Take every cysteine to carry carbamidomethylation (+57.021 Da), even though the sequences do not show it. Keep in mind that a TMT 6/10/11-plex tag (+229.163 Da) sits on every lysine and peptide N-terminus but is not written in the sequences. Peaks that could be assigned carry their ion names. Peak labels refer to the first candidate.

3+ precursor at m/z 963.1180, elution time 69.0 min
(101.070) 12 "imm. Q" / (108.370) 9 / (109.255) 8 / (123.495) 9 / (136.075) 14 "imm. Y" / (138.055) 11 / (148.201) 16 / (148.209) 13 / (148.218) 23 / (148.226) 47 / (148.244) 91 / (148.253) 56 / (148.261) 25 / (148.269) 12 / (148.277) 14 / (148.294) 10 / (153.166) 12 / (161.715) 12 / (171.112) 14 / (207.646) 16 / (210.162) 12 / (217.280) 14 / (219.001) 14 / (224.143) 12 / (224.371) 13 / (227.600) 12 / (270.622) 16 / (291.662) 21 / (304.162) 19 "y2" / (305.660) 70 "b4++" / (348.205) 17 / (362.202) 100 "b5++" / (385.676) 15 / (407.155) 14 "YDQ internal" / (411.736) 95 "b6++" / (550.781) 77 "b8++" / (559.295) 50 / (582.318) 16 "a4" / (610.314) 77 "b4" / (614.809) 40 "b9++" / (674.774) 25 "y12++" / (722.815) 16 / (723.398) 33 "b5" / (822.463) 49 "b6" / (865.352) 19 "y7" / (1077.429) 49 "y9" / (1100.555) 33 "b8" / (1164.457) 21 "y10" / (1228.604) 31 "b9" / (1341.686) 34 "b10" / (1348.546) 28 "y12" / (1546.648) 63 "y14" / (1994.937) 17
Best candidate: EGGHIVYDQLPTPSSPDESESEER (prob. 0.90)
Modified residues: only the fixed ones
Calculated mass: 2886.3358 Da
Mass error: -1.3 ppm
Intensity explained: 60%
Bond coverage: 11 of 23
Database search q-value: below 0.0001
Protein match: Arginase (ARG2, A0ABI7YR48)
Stretches of unproven order: E1-H4, Y7-D8, P11-T12, P13-S14, P16-D17, E18-E22, E23-R24

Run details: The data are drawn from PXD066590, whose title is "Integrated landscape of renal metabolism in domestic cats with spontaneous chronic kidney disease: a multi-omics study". The sample comes from Felis catus. Sample details: material: kidney cortex. Proteins were proteolysed with trypsin. Spectrometer: Orbitrap Fusion Lumos.